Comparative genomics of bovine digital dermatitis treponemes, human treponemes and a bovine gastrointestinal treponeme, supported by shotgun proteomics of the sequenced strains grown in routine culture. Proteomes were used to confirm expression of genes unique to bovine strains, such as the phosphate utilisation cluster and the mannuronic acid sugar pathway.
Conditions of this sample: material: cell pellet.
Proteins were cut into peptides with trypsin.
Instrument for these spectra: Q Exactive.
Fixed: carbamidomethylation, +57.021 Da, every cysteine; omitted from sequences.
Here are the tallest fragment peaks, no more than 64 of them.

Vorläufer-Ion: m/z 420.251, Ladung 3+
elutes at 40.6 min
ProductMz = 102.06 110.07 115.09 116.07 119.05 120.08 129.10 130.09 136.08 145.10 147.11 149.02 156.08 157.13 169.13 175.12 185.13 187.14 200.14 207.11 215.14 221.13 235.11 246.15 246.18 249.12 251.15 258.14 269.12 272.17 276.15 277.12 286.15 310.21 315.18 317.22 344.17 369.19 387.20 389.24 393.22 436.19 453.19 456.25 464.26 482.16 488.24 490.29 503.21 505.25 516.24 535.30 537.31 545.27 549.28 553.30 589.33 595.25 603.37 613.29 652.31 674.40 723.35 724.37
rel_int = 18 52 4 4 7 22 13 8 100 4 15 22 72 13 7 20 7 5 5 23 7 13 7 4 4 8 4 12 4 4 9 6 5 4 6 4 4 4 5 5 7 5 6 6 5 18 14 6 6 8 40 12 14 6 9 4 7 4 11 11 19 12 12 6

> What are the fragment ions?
{"y1+": 147.11, "y2+": 246.18, "y3+": 317.22, "b4+": 456.25, "b5+": 553.30, "y1-H2O+": 129.10, "y1-NH3+": 130.09, "imm E": 102.06, "imm Y": 136.08}

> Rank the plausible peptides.
KPTEPLYIAVK, very high
Likely interfering peptide: YALTIEK, charge 2, m/z 419.24; its peaks: b2+ 235.11, y2+ 276.15, y3+ 389.24, y4+ 490.29, y5+ 603.37, y6+ 674.40